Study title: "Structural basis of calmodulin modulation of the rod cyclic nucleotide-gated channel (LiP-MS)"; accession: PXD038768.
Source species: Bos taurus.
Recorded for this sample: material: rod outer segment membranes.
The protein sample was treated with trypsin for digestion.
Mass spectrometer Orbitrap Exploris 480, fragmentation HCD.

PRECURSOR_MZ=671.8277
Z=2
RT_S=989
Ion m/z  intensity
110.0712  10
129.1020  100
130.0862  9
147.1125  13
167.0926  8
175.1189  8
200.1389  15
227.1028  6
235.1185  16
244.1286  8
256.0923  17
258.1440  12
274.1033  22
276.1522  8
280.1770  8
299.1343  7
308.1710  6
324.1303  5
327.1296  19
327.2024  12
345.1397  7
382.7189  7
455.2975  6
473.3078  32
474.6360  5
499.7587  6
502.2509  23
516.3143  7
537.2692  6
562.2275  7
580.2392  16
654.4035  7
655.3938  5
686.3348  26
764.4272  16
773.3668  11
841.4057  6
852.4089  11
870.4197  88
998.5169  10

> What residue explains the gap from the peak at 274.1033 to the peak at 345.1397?
Gap 71.0364: alanine (A), residue mass 71.0371.

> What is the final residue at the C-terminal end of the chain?
Residue: lysine (K).

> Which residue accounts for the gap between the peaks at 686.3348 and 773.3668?
Difference 87.0320, in line with serine (S) (residue mass 87.0320).

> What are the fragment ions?
147.1125: y1+ +K, 276.1522: y2+ +E, 502.2509: y4+ +PE, 686.3348: y6+ +PS, 773.3668: y7+ +S, 870.4197: y8+ +P, 998.5169: y9+ +K, 499.7587: y9++, 274.1033: b3+ +GDT, 345.1397: b4+ +A, 841.4057: b9+, 129.1020: y1-H2O+, 130.0862: y1-NH3+, 258.1440: y2-H2O+, 852.4089: y8-H2O+, 256.0923: b3-H2O+, 327.1296: b4-H2O+, 200.1389: AK internal, 227.1028: PE internal

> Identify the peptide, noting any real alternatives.
GDTAKPSPSPEEK
Confidence: near certain, 99%

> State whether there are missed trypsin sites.
Missed cleavages: none.

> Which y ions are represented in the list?
y1, y2, y4, y6, y7, y8 and y9.